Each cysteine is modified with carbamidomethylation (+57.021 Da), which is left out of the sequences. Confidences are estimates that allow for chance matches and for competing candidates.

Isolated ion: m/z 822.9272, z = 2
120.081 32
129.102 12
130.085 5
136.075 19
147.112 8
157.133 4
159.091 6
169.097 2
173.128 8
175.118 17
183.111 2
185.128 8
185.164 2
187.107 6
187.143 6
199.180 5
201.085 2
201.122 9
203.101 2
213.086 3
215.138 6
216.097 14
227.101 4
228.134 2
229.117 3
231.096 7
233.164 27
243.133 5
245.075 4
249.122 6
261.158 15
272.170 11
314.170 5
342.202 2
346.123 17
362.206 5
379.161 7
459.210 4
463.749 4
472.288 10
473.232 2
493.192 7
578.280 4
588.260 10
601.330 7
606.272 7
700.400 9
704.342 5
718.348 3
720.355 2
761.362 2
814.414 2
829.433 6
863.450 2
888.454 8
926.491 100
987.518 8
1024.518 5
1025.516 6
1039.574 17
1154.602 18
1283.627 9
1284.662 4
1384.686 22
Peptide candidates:
1. IFTEDLPEVESLPR (secure, 99%)
Modified residues: none
Formula: C74H117N17O25
Calculated monoisotopic mass: 1643.8407 Da
Mass error: -0.5 ppm
Bonds covered: 11 of 13
Labelled peaks:
120.081 32 imm(F)
129.102 12 unknown
130.085 5 unknown
136.075 19 unknown
147.112 8 unknown
157.133 4 unknown
159.091 6 unknown
169.097 2 unknown
173.128 8 internal SL-CO
175.118 17 y1
183.111 2 internal SL-H2O
185.128 8 unknown
185.164 2 unknown
187.107 6 unknown
187.143 6 unknown
199.180 5 unknown
201.085 2 unknown
201.122 9 internal SL
203.101 2 internal TE-CO
213.086 3 internal TE-H2O
215.138 6 unknown
216.097 14 unknown
227.101 4 internal PE
228.134 2 unknown
229.117 3 internal DL
231.096 7 internal TE
233.164 27 a2
243.133 5 unknown
245.075 4 internal ED
249.122 6 internal FT
261.158 15 b2
272.170 11 y2
314.170 5 unknown
342.202 2 unknown
346.123 17 internal TED
362.206 5 b3
379.161 7 unknown
459.210 4 internal TEDL
463.749 4 y8++
472.288 10 y4
473.232 2 b4-H2O
493.192 7 internal FTED
578.280 4 a5
588.260 10 b5-H2O
601.330 7 y5
606.272 7 b5
700.400 9 y6
704.342 5 unknown
718.348 3 unknown
720.355 2 unknown
761.362 2 unknown
814.414 2 precursor-NH3++
829.433 6 y7
863.450 2 unknown
888.454 8 unknown
926.491 100 y8
987.518 8 unknown
1024.518 5 unknown
1025.516 6 unknown
1039.574 17 y9
1154.602 18 y10
1283.627 9 y11
1284.662 4 unknown
1384.686 22 y12

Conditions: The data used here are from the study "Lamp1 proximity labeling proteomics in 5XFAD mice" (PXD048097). The sample material stems from Mus musculus. Experimental condition: treatment: proximity labeling with Lamp1 bait. Cleavage enzyme: trypsin. Mass spectrometer: Q Exactive. Fragmentation method: HCD.